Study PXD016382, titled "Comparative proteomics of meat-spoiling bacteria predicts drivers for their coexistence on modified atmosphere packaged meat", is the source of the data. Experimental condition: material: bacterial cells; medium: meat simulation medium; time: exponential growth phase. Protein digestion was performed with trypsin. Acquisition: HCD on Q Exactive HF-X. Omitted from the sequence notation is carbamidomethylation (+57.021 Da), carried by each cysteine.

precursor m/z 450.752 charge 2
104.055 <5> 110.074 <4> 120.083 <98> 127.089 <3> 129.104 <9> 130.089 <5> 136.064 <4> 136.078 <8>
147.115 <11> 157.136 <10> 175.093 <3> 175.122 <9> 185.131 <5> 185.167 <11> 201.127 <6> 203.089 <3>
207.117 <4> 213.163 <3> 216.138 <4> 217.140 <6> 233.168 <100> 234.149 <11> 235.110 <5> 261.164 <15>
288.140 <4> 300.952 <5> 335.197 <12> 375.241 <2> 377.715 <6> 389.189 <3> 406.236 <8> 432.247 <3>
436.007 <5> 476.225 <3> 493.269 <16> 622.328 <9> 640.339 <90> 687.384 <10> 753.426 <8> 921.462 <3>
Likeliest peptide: FIFSATSK
Confidence: confident
Could also be: none found
Molecular formula: C43H65N9O12
Bonds covered: 7 of 7
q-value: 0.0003
Residues the ladder does not order: none
Fragment ions: 120.083 = F immonium, 129.104 = y(1)-H2O+, 130.089 = y(1)-NH3+, 147.115 = y(1)+, 207.117 = int FS-CO, 216.138 = y(2)-H2O+, 233.168 = a(2)+, 234.149 = y(2)+, 235.110 = int FS, 261.164 = b(2)+, 335.197 = y(3)+, 406.236 = y(4)+, 493.269 = y(5)+, 622.328 = y(6)-H2O+, 640.339 = y(6)+, 753.426 = y(7)+